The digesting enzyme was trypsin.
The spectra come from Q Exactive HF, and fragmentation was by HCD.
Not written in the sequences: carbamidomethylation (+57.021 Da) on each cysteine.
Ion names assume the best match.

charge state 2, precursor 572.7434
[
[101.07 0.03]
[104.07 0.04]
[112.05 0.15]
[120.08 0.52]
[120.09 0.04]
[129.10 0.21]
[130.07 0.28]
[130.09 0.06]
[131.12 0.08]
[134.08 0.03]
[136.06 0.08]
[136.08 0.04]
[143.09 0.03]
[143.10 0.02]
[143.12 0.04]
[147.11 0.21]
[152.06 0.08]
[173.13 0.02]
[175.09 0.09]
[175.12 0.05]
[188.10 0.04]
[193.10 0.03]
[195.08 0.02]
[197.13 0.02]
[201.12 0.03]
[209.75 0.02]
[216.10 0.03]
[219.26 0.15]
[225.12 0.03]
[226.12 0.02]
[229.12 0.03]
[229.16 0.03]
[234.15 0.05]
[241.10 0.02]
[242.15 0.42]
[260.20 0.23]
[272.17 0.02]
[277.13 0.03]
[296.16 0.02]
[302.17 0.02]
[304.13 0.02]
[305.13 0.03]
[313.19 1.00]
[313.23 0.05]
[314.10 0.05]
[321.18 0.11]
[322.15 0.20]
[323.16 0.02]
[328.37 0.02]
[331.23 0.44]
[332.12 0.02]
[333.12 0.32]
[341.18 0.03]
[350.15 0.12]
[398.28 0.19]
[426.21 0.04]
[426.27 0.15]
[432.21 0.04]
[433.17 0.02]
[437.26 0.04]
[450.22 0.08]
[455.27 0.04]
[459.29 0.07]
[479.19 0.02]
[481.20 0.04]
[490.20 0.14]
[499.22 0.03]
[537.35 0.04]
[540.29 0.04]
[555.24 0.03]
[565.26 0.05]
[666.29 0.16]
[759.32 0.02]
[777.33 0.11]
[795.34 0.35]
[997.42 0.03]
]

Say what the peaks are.
y(1) (147.11), y(2) (234.15), y(3) (321.18), y(4) (450.22), y(5) (565.26), y(6) (666.29), y(7) (795.34), y(8) (997.42), y(8)++ (499.22), b(2) (350.15), b(3) (479.19), y(1)-H2O (129.10), y(1)-NH3 (130.09), y(4)-H2O (432.21), y(7)-H2O (777.33), y(8)-H2O++ (490.20), a(2) (322.15), F immonium (120.08)

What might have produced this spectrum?
#1 FW(ox)ETDESSK (strong, 90%)

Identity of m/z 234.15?
Peak m/z 234.15 -> y(2): the last 2 residues (SK), charge 1+.

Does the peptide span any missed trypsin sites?
None.

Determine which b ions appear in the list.
b2 and b3.